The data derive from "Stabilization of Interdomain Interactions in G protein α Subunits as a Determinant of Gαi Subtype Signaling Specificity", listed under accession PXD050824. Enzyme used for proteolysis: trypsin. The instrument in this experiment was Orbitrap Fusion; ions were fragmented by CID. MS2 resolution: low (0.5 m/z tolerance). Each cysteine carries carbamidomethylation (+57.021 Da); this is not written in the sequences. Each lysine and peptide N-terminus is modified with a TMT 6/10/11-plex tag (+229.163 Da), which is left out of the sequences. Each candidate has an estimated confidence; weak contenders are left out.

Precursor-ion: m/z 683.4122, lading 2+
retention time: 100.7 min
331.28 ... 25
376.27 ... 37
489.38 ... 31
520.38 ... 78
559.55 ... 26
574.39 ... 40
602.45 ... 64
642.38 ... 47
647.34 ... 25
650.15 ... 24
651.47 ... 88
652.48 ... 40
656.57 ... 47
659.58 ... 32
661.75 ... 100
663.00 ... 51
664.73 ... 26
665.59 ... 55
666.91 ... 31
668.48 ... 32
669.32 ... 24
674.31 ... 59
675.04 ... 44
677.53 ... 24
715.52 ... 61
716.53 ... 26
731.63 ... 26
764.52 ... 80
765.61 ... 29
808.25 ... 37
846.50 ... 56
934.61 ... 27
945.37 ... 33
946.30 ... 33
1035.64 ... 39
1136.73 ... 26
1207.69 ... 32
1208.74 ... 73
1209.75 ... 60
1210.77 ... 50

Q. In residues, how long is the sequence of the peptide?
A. Its length is 9 residues.

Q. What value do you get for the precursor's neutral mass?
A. The value is 1364.810 Da, the product of (m/z − 1.00728) and 2.

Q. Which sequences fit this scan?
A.
1. TTGILMGSK [confident]

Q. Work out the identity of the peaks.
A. 331.28 b1, 376.27 y1, 489.38 b3, 520.38 y3, 602.45 b4, 651.47 y4, 652.48 y4 isotope, 674.31 precursor-H2O^2+, 715.52 b5, 716.53 b5 isotope, 764.52 y5, 765.61 y5 isotope, 846.50 b6, 934.61 y7, 1035.64 y8

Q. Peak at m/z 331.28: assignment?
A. That peak, m/z 331.28, is b1: the first residue (T), charge 1+.

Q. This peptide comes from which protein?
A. Endosome/lysosome-associated apoptosis and autophagy regulator family member 2 (ELAPOR2, A8MWY0), residues 261 to 269.

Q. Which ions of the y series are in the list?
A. y1, y3, y4, y5, y7 and y8.

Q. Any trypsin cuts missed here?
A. No missed sites.